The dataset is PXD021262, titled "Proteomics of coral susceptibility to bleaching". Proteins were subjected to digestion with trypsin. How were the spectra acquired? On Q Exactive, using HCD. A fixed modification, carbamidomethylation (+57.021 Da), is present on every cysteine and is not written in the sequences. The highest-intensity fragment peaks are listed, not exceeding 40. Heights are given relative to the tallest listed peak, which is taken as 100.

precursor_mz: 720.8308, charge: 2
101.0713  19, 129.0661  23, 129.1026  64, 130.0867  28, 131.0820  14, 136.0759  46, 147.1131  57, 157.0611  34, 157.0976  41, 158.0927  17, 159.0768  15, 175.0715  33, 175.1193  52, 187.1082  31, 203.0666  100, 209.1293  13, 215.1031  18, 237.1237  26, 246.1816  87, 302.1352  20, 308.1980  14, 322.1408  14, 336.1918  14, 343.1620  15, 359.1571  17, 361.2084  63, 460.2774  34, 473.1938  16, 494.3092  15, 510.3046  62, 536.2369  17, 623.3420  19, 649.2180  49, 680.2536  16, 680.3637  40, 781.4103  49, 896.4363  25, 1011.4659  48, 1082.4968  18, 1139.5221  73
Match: SDVGADDTGYVN(deam)VK, probability 99%
PTMs: deamidation on N12
Calculated monoisotopic mass: 1439.6416 Da
Backbone bonds with an ion: 12 of 13
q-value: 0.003
Measured neutral mass: 1439.647 Da
Residues the ladder does not order: S1-D2
Annotated peaks: b2 at 203.07, y2 at 246.18, y11 at 1139.52, y1-18 at 129.10, y3 at 361.21, y1 at 147.11, y7 at 781.41, y9 at 1011.47, imm Y at 136.08, int VG at 157.10, y6 at 680.36, y4 at 460.28, a2 at 175.07, int DV-28 at 187.11, y1-17 at 130.09, y8 at 896.44, int GA at 129.07, b3 at 302.14, y5 at 623.34, int GA-28 at 101.07, int DV at 215.10, y10 at 1082.50, b4 at 359.16, int DVGA at 343.16, int TG at 159.08, int TGY at 322.14, int TG-28 at 131.08